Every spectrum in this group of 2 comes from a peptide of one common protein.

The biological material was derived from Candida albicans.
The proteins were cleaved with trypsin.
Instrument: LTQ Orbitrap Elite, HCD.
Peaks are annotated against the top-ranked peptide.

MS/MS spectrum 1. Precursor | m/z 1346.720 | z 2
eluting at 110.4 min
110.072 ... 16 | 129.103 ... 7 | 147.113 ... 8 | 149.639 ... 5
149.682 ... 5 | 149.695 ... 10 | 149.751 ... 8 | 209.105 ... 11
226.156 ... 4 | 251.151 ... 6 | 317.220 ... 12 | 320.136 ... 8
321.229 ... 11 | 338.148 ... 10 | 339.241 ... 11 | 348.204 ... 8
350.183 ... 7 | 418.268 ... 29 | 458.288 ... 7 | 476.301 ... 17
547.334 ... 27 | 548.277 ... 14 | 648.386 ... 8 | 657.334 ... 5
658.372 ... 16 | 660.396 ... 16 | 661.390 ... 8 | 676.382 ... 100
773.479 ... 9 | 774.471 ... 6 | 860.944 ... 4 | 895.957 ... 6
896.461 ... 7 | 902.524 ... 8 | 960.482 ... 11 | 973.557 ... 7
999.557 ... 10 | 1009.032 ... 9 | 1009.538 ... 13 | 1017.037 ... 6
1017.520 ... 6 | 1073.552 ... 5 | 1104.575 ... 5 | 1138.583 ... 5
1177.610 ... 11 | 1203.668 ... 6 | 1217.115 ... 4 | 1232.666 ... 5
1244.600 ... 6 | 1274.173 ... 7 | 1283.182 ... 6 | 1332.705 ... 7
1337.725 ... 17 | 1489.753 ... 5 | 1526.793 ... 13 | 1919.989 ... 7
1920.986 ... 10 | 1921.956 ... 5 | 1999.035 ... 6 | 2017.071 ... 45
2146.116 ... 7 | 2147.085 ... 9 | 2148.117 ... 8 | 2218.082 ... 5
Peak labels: 110.072 H immonium, 129.103 y1-H2O, 147.113 y1, 209.105 int. HA, 226.156 b2, 251.151 int. IH, 317.220 y3, 320.136 int. HAE-H2O, 321.229 b3-H2O, 338.148 int. HAE, 339.241 b3, 348.204 int. PIH, 418.268 y4, 458.288 b4-H2O, 476.301 b4, 547.334 b5, 648.386 a6, 658.372 b6-H2O, 660.396 y6, 676.382 b6, 773.479 y7, 895.957 b17(2+), 896.461 b17(2+)+i, 902.524 y8, 960.482 b18(2+), 973.557 y9, 1009.032 y19(2+), 1009.538 y19(2+)+i, 1017.037 b19(2+), 1073.552 b20(2+), 1104.575 b10, 1177.610 y22(2+), 1203.668 b11, 1217.115 b23(2+), 1232.666 y12, 1274.173 y24-NH3(2+), 1332.705 b12, 1337.725 parent-H2O(2+), 1489.753 y14, 1919.989 y18, 1920.986 y18+i, 1999.035 y19-H2O, 2017.071 y19, 2146.116 b20
Top hit: KPIHAEPPSFVEQSTAAEILETGIK
Probability correct: 99%
Alternative assignments: none found

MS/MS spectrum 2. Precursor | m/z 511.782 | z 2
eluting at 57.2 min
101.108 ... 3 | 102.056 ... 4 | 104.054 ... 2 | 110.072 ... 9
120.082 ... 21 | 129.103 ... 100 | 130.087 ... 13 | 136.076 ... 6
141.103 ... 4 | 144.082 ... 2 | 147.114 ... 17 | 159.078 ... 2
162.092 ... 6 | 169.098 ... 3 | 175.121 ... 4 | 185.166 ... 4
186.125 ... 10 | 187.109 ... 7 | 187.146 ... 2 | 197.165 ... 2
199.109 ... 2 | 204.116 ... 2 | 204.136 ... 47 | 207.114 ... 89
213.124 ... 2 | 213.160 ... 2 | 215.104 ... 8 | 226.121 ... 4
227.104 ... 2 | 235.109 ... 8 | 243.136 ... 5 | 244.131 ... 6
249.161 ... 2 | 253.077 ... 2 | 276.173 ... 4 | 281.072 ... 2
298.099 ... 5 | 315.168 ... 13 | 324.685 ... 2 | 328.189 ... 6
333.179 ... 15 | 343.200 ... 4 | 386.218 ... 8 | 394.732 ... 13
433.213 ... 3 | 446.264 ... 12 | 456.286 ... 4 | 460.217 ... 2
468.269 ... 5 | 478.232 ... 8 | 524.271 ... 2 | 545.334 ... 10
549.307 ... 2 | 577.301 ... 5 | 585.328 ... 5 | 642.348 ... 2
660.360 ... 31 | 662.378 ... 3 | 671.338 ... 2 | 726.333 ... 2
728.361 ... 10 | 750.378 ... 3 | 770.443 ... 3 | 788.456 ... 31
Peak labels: 101.108 K immonium, 102.056 E immonium, 120.082 F immonium, 129.103 y1-H2O, 130.087 y1-NH3, 147.114 y1, 185.166 int. VL-CO, 186.125 y2-H2O, 187.109 y2-NH3, 204.136 y2, 207.114 a2, 213.160 int. VL, 215.104 int. DV, 235.109 b2, 243.136 int. LE, 244.131 int. KD, 276.173 int. FK, 315.168 y3-H2O, 328.189 int. DVL, 333.179 y3, 343.200 int. KDV, 386.218 y7-NH3(2+), 394.732 y7(2+), 446.264 y4, 456.286 int. KDVL, 468.269 y8(2+), 478.232 b4, 545.334 y5, 549.307 a5, 577.301 b5, 642.348 y6-H2O, 660.360 y6, 770.443 y7-H2O, 788.456 y7
Top hit: SFKDVLEGK
Probability correct: 99%
Alternative assignments: none found

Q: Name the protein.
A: ATP synthase subunit beta (ATP2, A0A1D8PKZ9).

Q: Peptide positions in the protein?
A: KPIHAEPPSFVEQSTAAEILETGIK (141-165), SFKDVLEGK (466-474).

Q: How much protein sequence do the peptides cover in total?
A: 7%, that is 34 of 504 residues.